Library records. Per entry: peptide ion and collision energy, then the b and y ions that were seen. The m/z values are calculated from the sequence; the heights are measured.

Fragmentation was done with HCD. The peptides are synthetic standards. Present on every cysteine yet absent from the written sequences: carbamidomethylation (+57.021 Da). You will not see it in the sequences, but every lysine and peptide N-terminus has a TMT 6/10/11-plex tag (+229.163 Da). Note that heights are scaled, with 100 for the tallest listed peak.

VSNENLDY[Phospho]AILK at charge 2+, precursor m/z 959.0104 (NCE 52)
329.239 : 100 "b1", 376.276 : 59 "y1", 416.271 : 49 "b2", 489.360 : 19 "y2", 530.314 : 38 "b3"
602.444 : 5 "y3", 659.356 : 30 "b4", 673.481 : 4 "y4", 773.399 : 22 "b5", 886.483 : 3 "b6"
1001.510 : 17 "b7"

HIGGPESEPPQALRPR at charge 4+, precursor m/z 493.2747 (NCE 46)
175.119 : 14 "y1", 184.118 : 7 "b1²⁺", 240.660 : 2 "b2²⁺", 269.171 : 7 "b3²⁺", 272.172 : 16 "y2"
297.682 : 9 "b4²⁺", 306.701 : 2 "y5²⁺", 346.208 : 1 "b5²⁺", 367.229 : 100 "b1", 370.730 : 5 "y6²⁺"
419.256 : 43 "y7²⁺", 428.273 : 2 "y3", 454.245 : 1 "b7²⁺", 467.783 : 35 "y8²⁺", 480.313 : 13 "b2"
532.304 : 2 "y9²⁺", 537.335 : 20 "b3", 541.357 : 3 "y4", 575.820 : 3 "y10²⁺", 594.356 : 37 "b4"
612.394 : 7 "y5", 640.341 : 2 "y11²⁺", 740.453 : 5 "y6", 837.505 : 12 "y7", 934.558 : 5 "y8"

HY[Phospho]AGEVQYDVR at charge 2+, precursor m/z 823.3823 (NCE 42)
175.119 : 33 "y1", 274.187 : 100 "y2", 367.229 : 23 "b1", 389.214 : 2 "y3", 434.184 : 10 "b5²⁺"
483.718 : 2 "b6²⁺", 552.278 : 2 "y4", 610.259 : 9 "b2", 680.336 : 2 "y5", 681.296 : 4 "b3"
738.317 : 4 "b4", 779.405 : 6 "y6", 867.360 : 14 "b5", 965.469 : 3 "y8", 966.428 : 5 "b6"
1036.506 : 4 "y9", 1094.487 : 3 "b7", 1279.535 : 2 "y10", 1372.577 : 2 "b9"

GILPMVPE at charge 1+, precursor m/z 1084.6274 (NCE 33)
245.113 : 14 "y2", 287.192 : 9 "b1", 344.182 : 3 "y3", 400.276 : 59 "b2", 513.360 : 100 "b3"
572.275 : 3 "y5", 610.413 : 10 "b4", 685.359 : 1 "y6", 741.453 : 72 "b5", 840.521 : 54 "b6"

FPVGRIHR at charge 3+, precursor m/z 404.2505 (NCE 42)
175.119 : 79 "y1", 312.178 : 11 "y2", 369.230 : 2 "y6²⁺", 377.239 : 100 "b1", 393.745 : 16 "b5²⁺"
417.756 : 15 "y7²⁺", 425.262 : 11 "y3", 474.291 : 4 "b2", 518.816 : 3 "b7²⁺", 573.360 : 6 "b3"
630.381 : 4 "b4", 834.506 : 2 "y7"

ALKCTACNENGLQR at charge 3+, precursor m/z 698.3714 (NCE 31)
175.119 : 79 "y1", 301.207 : 29 "b1", 303.178 : 10 "y2", 386.278 : 28 "b3²⁺", 414.291 : 17 "b2"
416.262 : 3 "y3", 466.294 : 20 "b4²⁺", 473.283 : 15 "y4", 516.817 : 55 "b5²⁺", 552.336 : 66 "b6²⁺"
587.326 : 53 "y5", 632.351 : 46 "b7²⁺", 689.373 : 49 "b8²⁺", 716.369 : 13 "y6", 753.894 : 100 "b9²⁺"
771.549 : 4 "b3", 810.916 : 40 "b10²⁺", 830.411 : 35 "y7", 839.426 : 91 "b11²⁺", 840.411 : 56 "y12²⁺"
895.968 : 62 "b12²⁺", 896.953 : 71 "y13²⁺", 959.998 : 79 "b13²⁺", 990.442 : 41 "y8", 1061.479 : 33 "y9"
1103.665 : 4 "b6", 1162.527 : 20 "y10", 1322.558 : 20 "y11"

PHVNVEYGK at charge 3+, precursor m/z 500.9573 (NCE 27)
232.645 : 5 "b2²⁺", 282.179 : 9 "b3²⁺", 298.684 : 12 "y3²⁺", 339.200 : 100 "b4²⁺", 376.276 : 7 "y1"
388.734 : 53 "b5²⁺", 412.739 : 1 "y5²⁺", 433.297 : 49 "y2", 453.256 : 73 "b6²⁺", 464.282 : 13 "b2"
534.787 : 6 "b7²⁺", 563.350 : 6 "b3", 596.361 : 35 "y3", 677.393 : 5 "b4", 725.403 : 14 "y4"
776.462 : 2 "b5", 824.472 : 3 "y5", 905.504 : 4 "b6", 938.514 : 1 "y6"

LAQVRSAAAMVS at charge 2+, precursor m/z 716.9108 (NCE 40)
106.050 : 2 "y1", 205.118 : 15 "y2", 336.159 : 2 "y3", 343.254 : 52 "b1", 414.291 : 26 "b2"
442.779 : 7 "b6²⁺", 478.298 : 12 "b7²⁺", 513.817 : 42 "b8²⁺", 542.350 : 39 "b3", 549.335 : 100 "b9²⁺"
614.855 : 77 "b10²⁺", 641.418 : 22 "b4", 664.390 : 21 "b11²⁺", 792.403 : 5 "y8", 891.472 : 3 "y9"
1019.530 : 6 "y10", 1026.626 : 8 "b8", 1090.567 : 25 "y11", 1097.663 : 20 "b9", 1228.703 : 12 "b10"

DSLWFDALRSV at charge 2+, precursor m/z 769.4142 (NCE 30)
205.118 : 4 "y2", 345.197 : 29 "b1", 361.219 : 5 "y3", 432.229 : 11 "b2", 474.303 : 2 "y4"
545.341 : 100 "y5", 660.367 : 6 "y6", 667.359 : 40 "b9²⁺", 710.875 : 11 "b10²⁺", 731.393 : 20 "b4"
807.436 : 9 "y7", 878.461 : 6 "b5", 993.488 : 72 "b6", 1064.525 : 12 "b7", 1106.599 : 4 "y9"
1177.609 : 5 "b8", 1193.631 : 16 "y10"